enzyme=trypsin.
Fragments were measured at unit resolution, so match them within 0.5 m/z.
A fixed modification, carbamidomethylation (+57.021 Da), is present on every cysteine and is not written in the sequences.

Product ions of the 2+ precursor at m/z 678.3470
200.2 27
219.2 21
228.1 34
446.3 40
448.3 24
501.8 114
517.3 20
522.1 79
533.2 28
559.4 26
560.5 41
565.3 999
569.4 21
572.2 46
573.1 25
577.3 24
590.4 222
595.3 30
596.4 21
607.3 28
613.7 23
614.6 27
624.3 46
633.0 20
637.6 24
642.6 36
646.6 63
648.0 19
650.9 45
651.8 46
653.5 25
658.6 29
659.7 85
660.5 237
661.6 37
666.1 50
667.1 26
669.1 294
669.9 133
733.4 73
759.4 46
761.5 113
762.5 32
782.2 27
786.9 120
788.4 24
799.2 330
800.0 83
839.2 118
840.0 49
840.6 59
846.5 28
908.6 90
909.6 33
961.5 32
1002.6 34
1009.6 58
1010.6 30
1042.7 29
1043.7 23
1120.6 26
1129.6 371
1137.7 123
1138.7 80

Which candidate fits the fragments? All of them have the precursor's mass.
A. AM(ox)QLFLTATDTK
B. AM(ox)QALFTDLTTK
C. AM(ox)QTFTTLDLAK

C (AM(ox)QTFTTLDLAK). Matching the b and y ions to the spectrum gives 7 for A, 6 for B and 12 for C.

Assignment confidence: 99%
Matched peaks: 446.3 y4, 559.4 y5, 660.5 y6, 761.5 y7, 908.6 y8, 1009.6 y9, 1137.7 y10, 569.4 y10 2+, 219.2 b2, 448.3 b4, 595.3 b5, 200.2 y2-H2O, 577.3 b5-H2O, 669.1 prec-H2O 2+, 661.6 y6 iso1, 762.5 y7 iso1, 909.6 y8 iso1, 1010.6 y9 iso1